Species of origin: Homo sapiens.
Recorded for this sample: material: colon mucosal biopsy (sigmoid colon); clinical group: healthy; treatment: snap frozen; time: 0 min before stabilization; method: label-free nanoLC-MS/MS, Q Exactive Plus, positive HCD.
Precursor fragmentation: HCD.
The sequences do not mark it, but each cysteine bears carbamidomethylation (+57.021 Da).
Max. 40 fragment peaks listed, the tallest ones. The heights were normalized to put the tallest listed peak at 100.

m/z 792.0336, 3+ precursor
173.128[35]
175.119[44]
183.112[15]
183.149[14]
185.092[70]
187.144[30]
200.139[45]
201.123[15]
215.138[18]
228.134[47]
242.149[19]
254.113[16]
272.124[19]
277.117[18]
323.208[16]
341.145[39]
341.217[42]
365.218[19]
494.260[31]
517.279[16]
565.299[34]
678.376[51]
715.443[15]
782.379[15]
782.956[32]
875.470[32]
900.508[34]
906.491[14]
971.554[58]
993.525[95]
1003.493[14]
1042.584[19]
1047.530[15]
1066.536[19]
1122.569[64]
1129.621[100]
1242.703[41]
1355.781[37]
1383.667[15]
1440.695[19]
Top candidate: (+42.01)-AASSQGNFEGNFESLDLAEFAK
Reliability: 99%
Mods: acetylation on the N-terminus
Mass error: +1.2 ppm
Explained intensity: 45%
Backbone bonds with an ion: 11 of 21
Neutral mass: 2373.079 Da
Stretches of unproven order: A1-A2, S4-E9, N11-F12, L15-D16, F20-K22
Interpreted peaks: y9 (993.53), b2 (185.09), y10 (1122.57), y6 (678.38), y2-18 (200.14), b4-18 (341.15), y5 (565.30), y4 (494.26), y3 (365.22), b3 (272.12), y13 (1440.70), internal FE (277.12), b3-18 (254.11), y3(2+) (183.11), y12 (1383.67), y2-17 (201.12), y8 (906.49)